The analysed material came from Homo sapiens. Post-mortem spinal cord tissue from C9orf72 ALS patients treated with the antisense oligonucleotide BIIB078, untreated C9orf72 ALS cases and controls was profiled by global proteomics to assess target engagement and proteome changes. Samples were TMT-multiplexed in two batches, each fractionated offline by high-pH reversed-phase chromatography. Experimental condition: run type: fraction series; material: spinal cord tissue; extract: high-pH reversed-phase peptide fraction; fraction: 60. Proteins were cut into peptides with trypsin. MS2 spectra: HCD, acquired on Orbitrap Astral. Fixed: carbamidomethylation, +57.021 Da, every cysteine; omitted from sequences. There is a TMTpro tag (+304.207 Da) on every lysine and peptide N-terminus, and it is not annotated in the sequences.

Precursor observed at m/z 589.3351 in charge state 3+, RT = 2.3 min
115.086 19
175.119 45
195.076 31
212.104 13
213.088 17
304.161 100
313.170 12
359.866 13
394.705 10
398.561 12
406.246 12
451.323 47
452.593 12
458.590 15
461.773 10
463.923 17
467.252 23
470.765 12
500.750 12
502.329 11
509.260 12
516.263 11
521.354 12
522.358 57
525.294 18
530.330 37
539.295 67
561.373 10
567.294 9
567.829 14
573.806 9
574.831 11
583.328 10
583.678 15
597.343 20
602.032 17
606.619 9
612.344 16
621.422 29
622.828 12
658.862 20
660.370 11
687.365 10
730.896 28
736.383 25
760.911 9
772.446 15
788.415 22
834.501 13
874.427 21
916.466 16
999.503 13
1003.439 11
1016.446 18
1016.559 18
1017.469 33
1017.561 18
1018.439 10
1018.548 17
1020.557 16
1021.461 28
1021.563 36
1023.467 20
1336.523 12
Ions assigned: 451.32: y1, 502.33: a3, 522.36: y2, 530.33: b3, 583.33: precursor-18^3+, 621.42: y3, 788.42: b5, 916.47: b6, 999.50: b7-18
Hits: {"PGAEEQTQVAK": "99%"}
Mods: only the fixed ones | Chemical formula: C64[13C]14H130N16[15N]4O25 | Precursor mass error: -1.8 ppm | Cleavages seen: 6 of 10 | Organism: Homo sapiens | Measured neutral mass: 1764.983 Da